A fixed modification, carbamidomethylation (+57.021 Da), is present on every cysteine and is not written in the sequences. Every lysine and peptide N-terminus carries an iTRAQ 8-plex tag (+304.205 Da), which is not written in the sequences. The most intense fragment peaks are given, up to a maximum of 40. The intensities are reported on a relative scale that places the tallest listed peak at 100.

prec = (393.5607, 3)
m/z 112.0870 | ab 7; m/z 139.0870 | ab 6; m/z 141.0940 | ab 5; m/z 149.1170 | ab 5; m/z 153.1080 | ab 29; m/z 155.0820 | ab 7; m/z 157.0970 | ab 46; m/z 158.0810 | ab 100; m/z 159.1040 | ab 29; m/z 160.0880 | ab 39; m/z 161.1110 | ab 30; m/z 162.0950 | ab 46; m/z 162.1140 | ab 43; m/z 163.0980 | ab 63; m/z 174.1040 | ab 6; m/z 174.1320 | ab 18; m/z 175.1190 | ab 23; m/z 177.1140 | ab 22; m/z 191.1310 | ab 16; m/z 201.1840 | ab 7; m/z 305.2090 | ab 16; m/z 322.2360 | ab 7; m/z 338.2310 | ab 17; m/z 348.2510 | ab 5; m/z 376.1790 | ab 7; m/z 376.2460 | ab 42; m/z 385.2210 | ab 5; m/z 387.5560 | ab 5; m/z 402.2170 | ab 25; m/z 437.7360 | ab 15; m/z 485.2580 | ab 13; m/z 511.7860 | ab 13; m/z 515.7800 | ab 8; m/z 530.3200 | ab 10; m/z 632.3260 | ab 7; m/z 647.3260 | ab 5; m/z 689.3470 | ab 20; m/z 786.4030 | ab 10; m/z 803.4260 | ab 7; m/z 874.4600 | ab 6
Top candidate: APGFGNRR, 90%
Calculated monoisotopic mass: 1177.6623 Da
Precursor error: -1.7 ppm
Backbone bonds with an ion: 3 of 7
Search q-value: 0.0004
From protein: 60 kDa chaperonin (PTTT1_LOCUS29181, A0A8J9X3L6)
Residues: 141-148
Measured neutral mass: 1177.660 Da
Order not shown by the fragments: P2-G3, F4-R7
Labelled peaks: b1 (376.25), y7(2+) (402.22), y1 (175.12), y6-NH3 (689.35), y4-NH3 (485.26), b3 (530.32), y7-NH3 (786.40), imm. R-NH3 (112.09), y7 (803.43), y5-NH3 (632.33), parent-H2O(3+) (387.56), a1 (348.25)

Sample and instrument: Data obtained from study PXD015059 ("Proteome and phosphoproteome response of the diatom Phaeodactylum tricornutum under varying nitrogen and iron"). This one is from Phaeodactylum tricornutum. The sample: material: cells. Protease used: trypsin. For these measurements the instrument was LTQ Orbitrap Velos.